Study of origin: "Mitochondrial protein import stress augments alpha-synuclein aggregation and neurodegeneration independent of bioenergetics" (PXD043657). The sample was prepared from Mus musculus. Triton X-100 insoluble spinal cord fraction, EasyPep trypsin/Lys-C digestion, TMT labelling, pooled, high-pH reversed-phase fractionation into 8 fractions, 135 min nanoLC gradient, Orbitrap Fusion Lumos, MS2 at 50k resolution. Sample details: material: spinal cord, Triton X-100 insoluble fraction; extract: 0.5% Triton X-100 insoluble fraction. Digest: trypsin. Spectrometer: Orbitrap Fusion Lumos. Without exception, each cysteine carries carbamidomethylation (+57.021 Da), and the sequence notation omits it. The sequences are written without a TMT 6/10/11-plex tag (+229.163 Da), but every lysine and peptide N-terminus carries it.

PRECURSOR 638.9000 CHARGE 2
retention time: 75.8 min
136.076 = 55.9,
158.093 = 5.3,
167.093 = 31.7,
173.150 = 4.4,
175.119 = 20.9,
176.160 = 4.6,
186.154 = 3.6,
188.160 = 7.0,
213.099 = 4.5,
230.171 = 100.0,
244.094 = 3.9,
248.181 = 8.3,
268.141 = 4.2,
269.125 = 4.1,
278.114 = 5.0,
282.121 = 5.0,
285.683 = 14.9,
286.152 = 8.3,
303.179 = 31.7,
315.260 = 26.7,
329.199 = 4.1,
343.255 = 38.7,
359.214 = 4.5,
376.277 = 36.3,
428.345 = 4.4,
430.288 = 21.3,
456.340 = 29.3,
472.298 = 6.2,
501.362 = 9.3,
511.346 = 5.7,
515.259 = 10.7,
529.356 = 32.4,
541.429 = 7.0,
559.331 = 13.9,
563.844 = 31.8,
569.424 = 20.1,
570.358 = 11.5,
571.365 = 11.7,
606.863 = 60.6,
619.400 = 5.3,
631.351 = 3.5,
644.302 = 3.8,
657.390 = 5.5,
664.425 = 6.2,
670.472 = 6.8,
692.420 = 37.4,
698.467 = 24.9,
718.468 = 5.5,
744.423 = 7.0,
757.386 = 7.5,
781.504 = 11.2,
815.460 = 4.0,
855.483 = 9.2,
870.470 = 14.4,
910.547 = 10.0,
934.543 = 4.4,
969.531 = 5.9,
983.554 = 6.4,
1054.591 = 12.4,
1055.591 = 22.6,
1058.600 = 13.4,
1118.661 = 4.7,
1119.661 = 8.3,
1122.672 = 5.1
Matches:
1. LTDVGSVK - 90%
PTMs: only the fixed ones
Precursor error: +4.0 ppm
Intensity explained: 24%
Backbone bonds with an ion: 4 of 7
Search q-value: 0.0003
From protein: Phospholipase D1 (Pld1, Q9Z280)
Species: Mus musculus
Observed mass: 1275.785 Da
Identified fragments: 376.28 (y1), 619.40 (y4), 718.47 (y5), 934.54 (y7), 343.26 (b1), 559.33 (b3), 315.26 (a1), 230.17 (cleaved tag)